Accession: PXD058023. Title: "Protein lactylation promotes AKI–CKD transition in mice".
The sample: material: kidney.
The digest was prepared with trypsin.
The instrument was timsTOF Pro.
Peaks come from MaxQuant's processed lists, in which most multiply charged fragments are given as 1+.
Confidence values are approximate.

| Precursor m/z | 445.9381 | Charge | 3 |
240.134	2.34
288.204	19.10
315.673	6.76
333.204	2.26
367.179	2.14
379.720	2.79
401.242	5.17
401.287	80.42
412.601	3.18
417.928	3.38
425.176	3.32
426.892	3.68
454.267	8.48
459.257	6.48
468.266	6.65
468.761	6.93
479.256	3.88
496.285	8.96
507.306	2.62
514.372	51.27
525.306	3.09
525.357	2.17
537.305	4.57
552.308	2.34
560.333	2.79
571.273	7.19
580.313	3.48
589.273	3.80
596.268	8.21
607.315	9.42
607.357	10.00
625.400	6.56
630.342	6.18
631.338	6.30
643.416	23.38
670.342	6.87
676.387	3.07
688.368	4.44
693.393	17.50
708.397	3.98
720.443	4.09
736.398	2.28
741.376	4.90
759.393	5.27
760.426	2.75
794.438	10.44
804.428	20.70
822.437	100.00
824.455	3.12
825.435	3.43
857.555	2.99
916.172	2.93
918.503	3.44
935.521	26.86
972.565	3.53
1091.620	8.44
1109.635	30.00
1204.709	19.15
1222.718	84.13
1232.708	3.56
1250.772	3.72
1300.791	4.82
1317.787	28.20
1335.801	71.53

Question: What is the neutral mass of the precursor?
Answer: Multiplying (m/z − 1.00728) by 3 gives a neutral mass of 1334.792 Da.

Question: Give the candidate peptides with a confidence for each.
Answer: LLHDK[hydroxyisobutyryl]ELLLR 90%

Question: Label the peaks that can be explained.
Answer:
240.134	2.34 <b4++>
288.204	19.10 <y2>
315.673	6.76 <unassigned>
333.204	2.26 <unassigned>
367.179	2.14 <unassigned>
379.720	2.79 <unassigned>
401.242	5.17 <unassigned>
401.287	80.42 <y3>
412.601	3.18 <unassigned>
417.928	3.38 <unassigned>
425.176	3.32 <unassigned>
426.892	3.68 <unassigned>
454.267	8.48 <unassigned>
459.257	6.48 <b7-H2O++>
468.266	6.65 <b7++>
468.761	6.93 <unassigned>
479.256	3.88 <unassigned>
496.285	8.96 <unassigned>
507.306	2.62 <unassigned>
514.372	51.27 <y4>
525.306	3.09 <unassigned>
525.357	2.17 <unassigned>
537.305	4.57 <unassigned>
552.308	2.34 <unassigned>
560.333	2.79 <unassigned>
571.273	7.19 <unassigned>
580.313	3.48 <int LHDK[hydroxyisobutyryl]>
589.273	3.80 <unassigned>
596.268	8.21 <int HDK[hydroxyisobutyryl]E>
607.315	9.42 <unassigned>
607.357	10.00 <unassigned>
625.400	6.56 <y5-H2O>
630.342	6.18 <unassigned>
631.338	6.30 <unassigned>
643.416	23.38 <y5>
670.342	6.87 <unassigned>
676.387	3.07 <unassigned>
688.368	4.44 <unassigned>
693.393	17.50 <b5>
708.397	3.98 <unassigned>
720.443	4.09 <unassigned>
736.398	2.28 <unassigned>
741.376	4.90 <unassigned>
759.393	5.27 <unassigned>
760.426	2.75 <unassigned>
794.438	10.44 <a6>
804.428	20.70 <b6-H2O>
822.437	100.00 <b6>
824.455	3.12 <unassigned>
825.435	3.43 <unassigned>
857.555	2.99 <y6>
916.172	2.93 <unassigned>
918.503	3.44 <b7-NH3>
935.521	26.86 <b7>
972.565	3.53 <y7>
1091.620	8.44 <y8-H2O>
1109.635	30.00 <y8>
1204.709	19.15 <y9-H2O>
1222.718	84.13 <y9>
1232.708	3.56 <unassigned>
1250.772	3.72 <unassigned>
1300.791	4.82 <unassigned>
1317.787	28.20 <unassigned>
1335.801	71.53 <parent>